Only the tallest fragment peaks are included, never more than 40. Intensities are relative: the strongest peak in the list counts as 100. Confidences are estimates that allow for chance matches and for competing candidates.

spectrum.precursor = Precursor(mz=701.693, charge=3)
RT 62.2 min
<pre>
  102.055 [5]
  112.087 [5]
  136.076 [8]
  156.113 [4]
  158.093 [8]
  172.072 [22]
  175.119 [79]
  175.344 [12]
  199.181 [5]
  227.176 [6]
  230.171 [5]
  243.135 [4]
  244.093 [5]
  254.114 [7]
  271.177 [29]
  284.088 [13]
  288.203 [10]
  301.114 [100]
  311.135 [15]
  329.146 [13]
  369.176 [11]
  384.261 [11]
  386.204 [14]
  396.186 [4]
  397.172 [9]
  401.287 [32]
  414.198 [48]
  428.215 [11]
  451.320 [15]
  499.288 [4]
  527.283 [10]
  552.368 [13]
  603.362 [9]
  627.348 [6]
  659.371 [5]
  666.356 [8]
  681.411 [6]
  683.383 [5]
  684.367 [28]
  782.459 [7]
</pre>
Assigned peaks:
| m/z | ion |
|---|---|
| 451.320 | y1 +K(+304.21) |
| 552.368 | y2 +T |
| 681.411 | y3 +E |
| 782.459 | y4 +T |
| 329.146 | b4 |
| 428.215 | b5 +V |
| 527.283 | b6 +V |
| 254.114 | b3-H2O |
| 311.135 | b4-H2O |
| 499.288 | a6 |
| 102.055 | imm E |
| 136.076 | imm Y |
Ranked matches:
  (+42.01)-AGTGVVAVYGEGAM(+15.99)TETK(+304.21) (90%)
Mods: acetylation on the N-terminus, oxidation on M14 and a TMTpro tag on K18 | Monoisotopic mass: 2102.0526 Da | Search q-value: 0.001

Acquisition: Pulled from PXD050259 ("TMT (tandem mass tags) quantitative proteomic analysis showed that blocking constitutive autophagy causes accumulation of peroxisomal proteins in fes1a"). The biological material was derived from Arabidopsis thaliana. enzyme=trypsin. MS/MS on Q Exactive HF, fragmentation by HCD.